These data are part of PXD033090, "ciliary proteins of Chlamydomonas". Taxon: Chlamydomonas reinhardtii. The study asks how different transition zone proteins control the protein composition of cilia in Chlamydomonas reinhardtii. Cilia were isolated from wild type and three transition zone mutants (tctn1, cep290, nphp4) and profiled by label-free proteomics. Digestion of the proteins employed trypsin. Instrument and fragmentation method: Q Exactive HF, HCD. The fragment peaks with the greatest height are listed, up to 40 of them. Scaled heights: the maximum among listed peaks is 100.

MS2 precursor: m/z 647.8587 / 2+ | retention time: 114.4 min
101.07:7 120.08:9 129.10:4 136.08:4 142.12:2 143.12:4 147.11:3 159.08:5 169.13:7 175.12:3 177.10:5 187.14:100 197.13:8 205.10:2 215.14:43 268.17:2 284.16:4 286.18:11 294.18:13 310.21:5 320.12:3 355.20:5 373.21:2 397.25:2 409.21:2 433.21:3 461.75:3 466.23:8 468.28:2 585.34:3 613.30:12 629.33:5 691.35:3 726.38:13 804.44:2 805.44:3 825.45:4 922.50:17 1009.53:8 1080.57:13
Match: TLASPVLFGDFK
Assignment confidence: 0.99
Modified residues: none
Formula: C62H95N13O17
Precursor mass error: +4.6 ppm
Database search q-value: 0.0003
Precursor neutral mass: 1293.703 Da
Fragment assignments:
120.08: immonium F
129.10: y_1-H2O+
147.11: y_1+
159.08: int AS
177.10: int FG-CO
187.14: a_2+
197.13: b_2-H2O+
205.10: int FG
215.14: b_2+
268.17: b_3-H2O+
284.16: int SPV
286.18: b_3+
294.18: y_2+
310.21: int PVL
320.12: int FGD
355.20: b_4-H2O+
373.21: b_4+
397.25: int SPVL
409.21: y_3+
433.21: int LFGD
461.75: y_8++
466.23: y_4+
613.30: y_5+
629.33: int PVLFGD
726.38: y_6+
825.45: y_7+
922.50: y_8+
1009.53: y_9+
1080.57: y_10+